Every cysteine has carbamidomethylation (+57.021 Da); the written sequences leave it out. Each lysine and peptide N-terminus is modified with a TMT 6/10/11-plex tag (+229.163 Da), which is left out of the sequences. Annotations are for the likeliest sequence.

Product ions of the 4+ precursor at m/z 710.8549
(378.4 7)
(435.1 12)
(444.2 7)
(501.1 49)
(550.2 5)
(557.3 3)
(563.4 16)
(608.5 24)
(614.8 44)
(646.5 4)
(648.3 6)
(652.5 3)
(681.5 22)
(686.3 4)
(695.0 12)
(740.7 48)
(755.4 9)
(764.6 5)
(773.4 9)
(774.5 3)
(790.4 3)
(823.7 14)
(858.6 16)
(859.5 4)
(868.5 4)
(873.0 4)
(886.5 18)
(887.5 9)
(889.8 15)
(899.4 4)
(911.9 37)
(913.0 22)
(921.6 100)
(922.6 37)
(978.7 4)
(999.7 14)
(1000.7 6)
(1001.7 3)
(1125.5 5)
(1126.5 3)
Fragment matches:
550.2	y(4)
899.4	y(7) +YAD
1125.5	y(9) +PE
563.4	y(9)^2+
681.5	y(11)^2+ +VH
823.7	y(13)^2+ +FD[Cation:Na]
873.0	y(14)^2+ +V
921.6	y(15)^2+ +P
614.8	y(15)^3+
652.5	y(16)^3+ +I
557.3	b(3) +EVV
686.3	b(4) +E
773.4	b(5) +S
886.5	b(6) +L
999.7	b(7) +I
740.7	b(11)^2+
858.6	b(13)^2+ +VH
648.3	y(5)-17
755.4	b(5)-18
868.5	b(6)-18
774.5	b(5) iso1
887.5	b(6) iso1
1000.7	b(7) iso1
1126.5	y(9) iso1
Putative IDs: {"EVVESLIPVFDVHPEYADVM[Oxidation]ER and a sodium ion in place of a proton (+21.982 Da), position not fixed by the fragments": "very likely"}
Precursor neutral mass: 2839.390 Da

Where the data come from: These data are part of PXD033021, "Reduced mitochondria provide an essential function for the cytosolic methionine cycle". The biological material was derived from Paratrimastix pyriformis. Recorded for this sample: material: cells; tmt channels: differential centrifugation subcellular fractions (LOPIT). Proteolytic enzyme: trypsin. Spectra were acquired by CID fragmentation; the instrument was Orbitrap Fusion. The fragment scans are low resolution (about ±0.5 m/z).